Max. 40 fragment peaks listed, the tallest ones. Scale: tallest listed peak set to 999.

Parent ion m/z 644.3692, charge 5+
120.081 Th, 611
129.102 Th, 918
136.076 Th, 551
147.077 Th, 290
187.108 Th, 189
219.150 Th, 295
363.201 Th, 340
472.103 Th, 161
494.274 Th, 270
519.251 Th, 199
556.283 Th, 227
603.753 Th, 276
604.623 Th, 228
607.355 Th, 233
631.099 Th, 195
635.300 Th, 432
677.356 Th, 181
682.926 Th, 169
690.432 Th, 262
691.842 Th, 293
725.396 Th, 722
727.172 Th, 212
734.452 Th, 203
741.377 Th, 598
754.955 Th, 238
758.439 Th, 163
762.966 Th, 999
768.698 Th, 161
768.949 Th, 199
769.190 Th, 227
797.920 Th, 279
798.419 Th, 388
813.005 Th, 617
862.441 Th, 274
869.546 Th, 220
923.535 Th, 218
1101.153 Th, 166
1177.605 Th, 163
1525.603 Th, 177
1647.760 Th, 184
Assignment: DAKMDKSQIHDIVLVGGSTRIPKVQKLLQ
Probability: 0.90
Elemental formula: C141H245N41O42S
Precursor error: +2.5 ppm
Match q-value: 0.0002
Protein: Heat shock 70 kDa protein cognate 4 (LOC113506423, A0A7E5WY23)
Location: 325-353
Organism: Trichoplusia ni
Precursor neutral mass: 3216.810 Da
Labelled peaks:
y1 +Q: 147.077
y13++: 734.452
y14++ +G: 762.966
y20++: 1101.153
b11++: 635.300
b12++ +I: 691.842
b13++ +V: 741.377
b14++ +L: 797.920
b14++ M+1: 798.419

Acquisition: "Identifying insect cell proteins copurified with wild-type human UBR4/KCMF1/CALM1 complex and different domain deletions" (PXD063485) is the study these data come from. Taxon: Trichoplusia ni. Experimental condition: strain: High Five cells; material: purified recombinant human UBR4/KCMF1/CALM1 complex with copurified insect proteins; extract: HisTrap affinity and size-exclusion purification. Protein cleavage by Asp-N. Instrument: Orbitrap Exploris 480 (fragmentation by HCD).